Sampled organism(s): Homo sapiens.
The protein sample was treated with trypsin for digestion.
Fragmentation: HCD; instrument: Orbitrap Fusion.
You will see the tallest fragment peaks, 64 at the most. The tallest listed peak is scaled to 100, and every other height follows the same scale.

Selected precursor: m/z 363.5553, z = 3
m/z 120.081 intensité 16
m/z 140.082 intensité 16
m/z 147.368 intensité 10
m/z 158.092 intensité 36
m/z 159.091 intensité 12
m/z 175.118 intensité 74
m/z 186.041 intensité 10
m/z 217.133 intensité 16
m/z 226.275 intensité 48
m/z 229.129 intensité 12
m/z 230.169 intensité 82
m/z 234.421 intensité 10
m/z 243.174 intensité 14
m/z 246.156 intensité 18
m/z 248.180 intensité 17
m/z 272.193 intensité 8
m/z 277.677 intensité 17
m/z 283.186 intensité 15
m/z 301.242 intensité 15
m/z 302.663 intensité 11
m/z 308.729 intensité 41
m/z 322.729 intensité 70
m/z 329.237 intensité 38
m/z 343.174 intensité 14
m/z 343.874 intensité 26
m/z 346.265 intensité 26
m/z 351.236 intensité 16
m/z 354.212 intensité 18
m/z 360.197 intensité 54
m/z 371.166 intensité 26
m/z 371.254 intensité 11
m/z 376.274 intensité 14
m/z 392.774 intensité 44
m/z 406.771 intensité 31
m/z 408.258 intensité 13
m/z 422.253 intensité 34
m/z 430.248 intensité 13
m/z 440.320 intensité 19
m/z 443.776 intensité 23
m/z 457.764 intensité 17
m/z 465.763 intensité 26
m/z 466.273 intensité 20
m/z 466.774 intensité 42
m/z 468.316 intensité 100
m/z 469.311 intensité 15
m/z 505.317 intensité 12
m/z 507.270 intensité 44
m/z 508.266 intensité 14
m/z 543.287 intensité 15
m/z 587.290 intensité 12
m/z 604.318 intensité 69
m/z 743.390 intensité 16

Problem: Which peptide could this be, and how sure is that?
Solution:
1. [+229.1629]-VRPFNAR [confident, 99%]

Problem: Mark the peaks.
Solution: [(175.118, "y1"), (246.156, "y2"), (360.197, "y3"), (507.270, "y4"), (604.318, "y5"), (302.663, "y5^2"), (329.237, "b1"), (243.174, "b2^2"), (422.253, "b5^2"), (158.092, "y1-17"), (229.129, "y2-17"), (343.174, "y3-17"), (587.290, "y5-17"), (743.390, "y6-17"), (468.316, "b2-17"), (283.186, "b3-17^2"), (301.242, "a1"), (120.081, "immonium F"), (230.169, "cleaved tag")]

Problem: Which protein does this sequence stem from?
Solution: Kinesin-like protein KIF1C (KIF1C, O43896), residues 12 to 18.

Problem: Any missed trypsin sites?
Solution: No missed sites.

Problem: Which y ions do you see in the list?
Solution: y1, y2, y3, y4 and y5.

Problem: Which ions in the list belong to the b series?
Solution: b1, b2 and b5.